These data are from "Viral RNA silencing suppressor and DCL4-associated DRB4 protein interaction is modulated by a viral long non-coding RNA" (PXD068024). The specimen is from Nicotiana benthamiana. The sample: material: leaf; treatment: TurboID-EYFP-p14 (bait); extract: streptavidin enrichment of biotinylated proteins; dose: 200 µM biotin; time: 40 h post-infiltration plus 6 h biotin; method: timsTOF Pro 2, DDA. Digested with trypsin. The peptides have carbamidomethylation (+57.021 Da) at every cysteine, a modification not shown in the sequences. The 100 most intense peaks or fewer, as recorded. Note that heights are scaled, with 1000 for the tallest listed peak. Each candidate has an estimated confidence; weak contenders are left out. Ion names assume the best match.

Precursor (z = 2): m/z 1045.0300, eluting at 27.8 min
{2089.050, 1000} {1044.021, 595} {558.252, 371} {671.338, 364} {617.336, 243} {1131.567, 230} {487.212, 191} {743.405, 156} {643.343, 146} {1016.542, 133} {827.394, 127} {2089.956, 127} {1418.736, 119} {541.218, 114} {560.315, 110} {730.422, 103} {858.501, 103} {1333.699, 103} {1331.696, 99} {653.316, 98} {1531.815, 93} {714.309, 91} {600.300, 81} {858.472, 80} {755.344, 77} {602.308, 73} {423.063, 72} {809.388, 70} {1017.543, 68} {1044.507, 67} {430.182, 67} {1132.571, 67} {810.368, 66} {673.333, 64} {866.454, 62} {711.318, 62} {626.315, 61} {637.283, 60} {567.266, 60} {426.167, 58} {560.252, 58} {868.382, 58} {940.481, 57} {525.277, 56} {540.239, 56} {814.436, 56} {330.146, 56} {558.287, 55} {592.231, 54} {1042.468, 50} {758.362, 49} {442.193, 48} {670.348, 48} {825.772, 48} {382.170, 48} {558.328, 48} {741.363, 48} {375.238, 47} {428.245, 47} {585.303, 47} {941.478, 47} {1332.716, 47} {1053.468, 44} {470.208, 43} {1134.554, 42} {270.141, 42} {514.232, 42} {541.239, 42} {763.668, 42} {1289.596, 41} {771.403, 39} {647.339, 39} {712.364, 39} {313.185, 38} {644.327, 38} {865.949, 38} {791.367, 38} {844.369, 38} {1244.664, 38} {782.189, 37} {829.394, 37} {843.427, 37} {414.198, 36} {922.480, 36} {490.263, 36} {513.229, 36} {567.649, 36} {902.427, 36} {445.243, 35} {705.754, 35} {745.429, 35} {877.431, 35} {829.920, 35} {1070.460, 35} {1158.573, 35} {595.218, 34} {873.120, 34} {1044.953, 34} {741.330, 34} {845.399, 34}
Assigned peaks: y3 +SIR 375.238, y5 +GQ 560.315, y6 +G 617.336, y7 +L 730.422, y8 +Q 858.472, y10 +GT 1016.542, y11 +N(+0.98) 1131.567, y12 +L 1244.664, y13 +S 1331.696, y14 +S 1418.736, y15 +L 1531.815, y17++ +QA 865.949, b5 487.212, b6 +A 558.252, b7 +L 671.338, b8 +S 758.362, b9 +S 845.399, y6-NH3 600.300, b6-H2O 540.239, b6-NH3 541.218, b7-H2O 653.316, b8-NH3 741.330, b9-H2O 827.394, b10-H2O 940.481, a7 643.343, prec 2089.050, internal-QAL 313.185, b6-H2O isotope 541.239, y17++ isotope 866.454, b10-H2O isotope 941.478, y10 isotope 1017.543, y11 isotope 1132.571
Best match: ASAEQALSSLN(+0.98)GTQLGGQSIR 99%
Modified residues: deamidation on N11 | Matched intensity: 52% | Precursor neutral mass: 2088.045 Da